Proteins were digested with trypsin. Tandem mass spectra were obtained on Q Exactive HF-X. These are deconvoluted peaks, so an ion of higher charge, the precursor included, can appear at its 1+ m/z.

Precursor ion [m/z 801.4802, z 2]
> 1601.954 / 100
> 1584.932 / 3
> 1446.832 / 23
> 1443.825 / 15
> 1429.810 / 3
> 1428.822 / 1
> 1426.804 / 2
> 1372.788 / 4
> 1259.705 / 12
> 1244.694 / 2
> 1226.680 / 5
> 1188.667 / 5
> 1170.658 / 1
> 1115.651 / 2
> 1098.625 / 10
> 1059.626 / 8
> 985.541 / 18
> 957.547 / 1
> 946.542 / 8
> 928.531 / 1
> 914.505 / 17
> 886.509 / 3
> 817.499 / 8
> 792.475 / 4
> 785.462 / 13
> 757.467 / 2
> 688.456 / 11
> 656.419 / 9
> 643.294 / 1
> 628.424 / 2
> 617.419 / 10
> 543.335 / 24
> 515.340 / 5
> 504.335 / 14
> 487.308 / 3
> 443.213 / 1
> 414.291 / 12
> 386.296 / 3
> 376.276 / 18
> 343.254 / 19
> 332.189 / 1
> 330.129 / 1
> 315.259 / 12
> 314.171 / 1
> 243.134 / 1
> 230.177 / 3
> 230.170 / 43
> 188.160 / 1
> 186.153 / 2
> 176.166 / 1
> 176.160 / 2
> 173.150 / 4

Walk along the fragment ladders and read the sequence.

Precursor neutral mass is 1600.946 Da (m/z 801.4802, charge state 2+).

y series from the C-terminal end, starting value H2O + H+ (19.018):
y1 376.276: +357.258 = K(+229.16)
y2 504.335: +128.059 = Q
y3 617.419: +113.084 = L/I
y4 688.456: +71.037 = A
y5 817.499: +129.043 = E
y6 946.542: +129.043 = E
y7 1059.626: +113.084 = L/I
y8 1188.667: +129.041 = E
y9 1259.705: +71.038 = A
From the last y ion up to MH+: 342.25 = L/I with the terminal +229.16

Starting from a proton (1.007), the b series reads from the N-terminus:
b1 343.254: +342.247 = L/I with the terminal +229.16
b2 414.291: +71.037 = A
b3 543.335: +129.044 = E
b4 656.419: +113.084 = L/I
b5 785.462: +129.043 = E
b6 914.505: +129.043 = E
b7 985.541: +71.036 = A
b8 1098.625: +113.084 = L/I
b9 1226.680: +128.055 = Q
Last b ion to MH+ minus water: 357.26 = K(+229.16)

The matching sequence is [TMT6plex]-LAELEEALQK[TMT6plex], which has a calculated mass of 1600.944 Da. The mass differences alone cannot distinguish L from I.

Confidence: 0.99
Identified fragments:
y1	376.28
y2	504.34
y3	617.42
y4	688.46
y5	817.50
y6	946.54
y7	1059.63
y8	1188.67
y9	1259.71
b1	343.25
b2	414.29
b3	543.34
b4	656.42
b5	785.46
b6	914.51
b7	985.54
b8	1098.63
b9	1226.68
y2-NH3	487.31
y6-H2O	928.53
y8-H2O	1170.66
a1	315.26
a2	386.30
a3	515.34
a4	628.42
a5	757.47
a6	886.51
a7	957.55
p-H2O++	792.48
p	1601.95
internal-EL	243.13
internal-AEL	314.17
internal-EEA	330.13
internal-AELE	443.21
cleaved tag	230.17